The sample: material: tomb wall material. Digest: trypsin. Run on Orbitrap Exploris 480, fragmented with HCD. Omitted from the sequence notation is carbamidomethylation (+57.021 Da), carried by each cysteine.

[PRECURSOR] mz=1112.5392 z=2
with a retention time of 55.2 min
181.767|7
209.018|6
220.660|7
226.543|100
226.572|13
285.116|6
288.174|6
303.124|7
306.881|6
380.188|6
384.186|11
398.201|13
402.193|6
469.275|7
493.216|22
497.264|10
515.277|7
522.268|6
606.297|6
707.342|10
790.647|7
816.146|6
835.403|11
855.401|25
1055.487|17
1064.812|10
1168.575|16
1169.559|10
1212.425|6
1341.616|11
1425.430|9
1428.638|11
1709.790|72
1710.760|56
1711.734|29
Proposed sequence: VTGGSIPANSGDLGYQTIGCTR
Estimated confidence: very likely
Intensity explained: 40%
Measured neutral mass: 2223.064 Da
Residues the ladder does not order: V1-S5, P7-D12, G14-Y15, G19-R22
Fragment annotation:
y4: 493.216
y5: 606.297
y6: 707.342
y7: 835.403
y9: 1055.487
y10: 1168.575
y16: 1709.790
y16 2+: 855.401
b5: 402.193
b6: 515.277
b13: 1169.559
b5-H2O: 384.186
b6-H2O: 497.264